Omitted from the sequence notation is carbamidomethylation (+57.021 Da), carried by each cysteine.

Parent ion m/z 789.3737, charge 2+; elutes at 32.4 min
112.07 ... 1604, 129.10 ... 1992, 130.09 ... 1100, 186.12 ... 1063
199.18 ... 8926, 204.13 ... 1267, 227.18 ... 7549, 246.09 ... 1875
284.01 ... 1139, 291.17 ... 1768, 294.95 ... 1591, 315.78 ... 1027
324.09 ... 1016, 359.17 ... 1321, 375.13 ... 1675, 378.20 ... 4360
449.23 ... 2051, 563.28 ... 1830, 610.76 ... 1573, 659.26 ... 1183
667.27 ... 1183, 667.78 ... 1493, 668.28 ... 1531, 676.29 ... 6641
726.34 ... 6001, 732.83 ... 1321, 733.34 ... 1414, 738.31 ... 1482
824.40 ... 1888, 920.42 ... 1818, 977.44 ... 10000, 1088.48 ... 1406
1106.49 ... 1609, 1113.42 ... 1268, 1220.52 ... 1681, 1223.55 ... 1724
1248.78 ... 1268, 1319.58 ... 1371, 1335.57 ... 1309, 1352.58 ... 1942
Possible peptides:
- ILMNEGGHYNASSGK	99%
Molecular formula: C66H104N20O23S
Calculated monoisotopic mass: 1576.7304 Da
Precursor mass error: +1.6 ppm
Bond coverage: 12 of 14
Stretches of unproven order: G7-H8, G14-K15
Assigned peaks: 977.44 = y10; 199.18 = a2; 227.18 = b2; 676.29 = y13 2+; 726.34 = y7; 378.20 = y4; 449.23 = y5; 129.10 = y1-H2O; 246.09 = internal-MN; 563.28 = y6; 920.42 = y9; 291.17 = y3; 1220.52 = y12; 375.13 = internal-MNE; 1106.49 = y11; 610.76 = y12 2+; 668.28 = y13-NH3 2+ M+1; 667.78 = y13-NH3 2+; 1088.48 = y11-H2O; 359.17 = internal-LMN; 732.83 = y14 2+; 204.13 = y2; 130.09 = y1-NH3; 186.12 = y2-H2O

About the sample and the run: The sample comes from Homo sapiens. For digestion, trypsin was used. The experiment used HCD for fragmentation.